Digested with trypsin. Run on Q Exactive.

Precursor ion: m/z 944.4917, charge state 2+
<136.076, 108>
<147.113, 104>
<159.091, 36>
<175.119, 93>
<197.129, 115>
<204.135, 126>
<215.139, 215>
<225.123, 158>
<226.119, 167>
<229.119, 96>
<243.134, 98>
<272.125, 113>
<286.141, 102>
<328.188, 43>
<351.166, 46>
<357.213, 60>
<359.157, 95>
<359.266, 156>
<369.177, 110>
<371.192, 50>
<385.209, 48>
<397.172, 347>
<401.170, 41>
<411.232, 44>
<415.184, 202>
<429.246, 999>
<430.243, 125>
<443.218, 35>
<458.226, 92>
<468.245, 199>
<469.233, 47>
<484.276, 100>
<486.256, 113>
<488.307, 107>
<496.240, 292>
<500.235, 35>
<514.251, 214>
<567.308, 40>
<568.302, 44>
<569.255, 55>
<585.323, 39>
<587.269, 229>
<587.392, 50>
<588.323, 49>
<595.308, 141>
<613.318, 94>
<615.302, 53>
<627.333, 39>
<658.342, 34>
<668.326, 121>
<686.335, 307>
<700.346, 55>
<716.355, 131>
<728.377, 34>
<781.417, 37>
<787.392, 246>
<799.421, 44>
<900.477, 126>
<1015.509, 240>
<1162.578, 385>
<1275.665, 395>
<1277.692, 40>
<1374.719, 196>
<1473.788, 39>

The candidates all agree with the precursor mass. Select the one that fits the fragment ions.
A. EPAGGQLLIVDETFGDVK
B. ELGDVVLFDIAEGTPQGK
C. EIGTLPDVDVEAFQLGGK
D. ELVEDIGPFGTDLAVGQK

Result: B, ELGDVVLFDIAEGTPQGK. Count of matched b and y ions: 1 for A, 15 for B, 3 for C and 3 for D.

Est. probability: 0.99
Peaks accounted for:
m/z 429.246: y4+
m/z 1275.665: y12+
m/z 1162.578: y11+
m/z 397.172: b4-H2O+
m/z 496.240: b5-H2O+
m/z 787.392: y8+
m/z 1015.509: y10+
m/z 215.139: a2+
m/z 514.251: b5+
m/z 415.184: b4+
m/z 1374.719: y13+
m/z 226.119: internal PQ
m/z 225.123: b2-H2O+
m/z 595.308: b6-H2O+
m/z 716.355: y7+
m/z 900.477: y9+
m/z 204.135: y2+
m/z 272.125: internal GDV
m/z 486.256: a5+
m/z 147.113: y1+
m/z 286.141: internal LGD
m/z 243.134: b2+
m/z 229.119: internal DI
m/z 359.157: internal AEGT
m/z 613.318: b6+
m/z 371.192: internal GDVV
m/z 385.209: internal LGDV
m/z 585.323: a6+
m/z 1473.788: y14+